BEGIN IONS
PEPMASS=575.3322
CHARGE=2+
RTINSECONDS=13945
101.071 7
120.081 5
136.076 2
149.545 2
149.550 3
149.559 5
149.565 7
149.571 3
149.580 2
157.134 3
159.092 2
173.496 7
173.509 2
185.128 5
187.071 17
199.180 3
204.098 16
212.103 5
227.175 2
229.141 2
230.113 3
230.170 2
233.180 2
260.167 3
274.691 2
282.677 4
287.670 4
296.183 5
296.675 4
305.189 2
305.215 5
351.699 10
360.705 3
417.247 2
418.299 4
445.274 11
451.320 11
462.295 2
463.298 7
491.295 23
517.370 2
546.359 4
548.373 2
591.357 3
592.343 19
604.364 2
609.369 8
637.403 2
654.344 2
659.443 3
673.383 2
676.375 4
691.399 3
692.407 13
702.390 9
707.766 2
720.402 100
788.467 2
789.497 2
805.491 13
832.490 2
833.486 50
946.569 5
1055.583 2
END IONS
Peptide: [+304.2071]-WTQLLAN
Certainty: strong
Other contenders: none
PTMs: a TMTpro tag on the N-terminus
Calculated monoisotopic mass: 1148.6514 Da
Precursor error: -1.4 ppm
Share of listed intensity explained: 67%
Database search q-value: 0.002
Organism: Mus musculus
Specificity: one end was not made by the enzyme
Residues the ladder does not order: A6-N7
Peak labels: 204.098 y2, 491.295 b1, 592.343 b2, 720.402 b3, 833.486 b4, 946.569 b5, 187.071 y2-NH3, 702.390 b3-H2O, 463.298 a1, 692.407 a3, 805.491 a4, 157.134 internal LA-CO, 185.128 internal LA, 199.180 internal LL-CO, 212.103 internal TQ-H2O, 227.175 internal LL, 230.113 internal TQ, 101.071 Q immonium, 159.092 W immonium, 305.215 intact tag

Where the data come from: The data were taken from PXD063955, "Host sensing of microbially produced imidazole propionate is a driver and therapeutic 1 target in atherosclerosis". The sample was sourced from Mus musculus. Proteins were subjected to digestion with trypsin. Instrument: Orbitrap Fusion (fragmentation by HCD).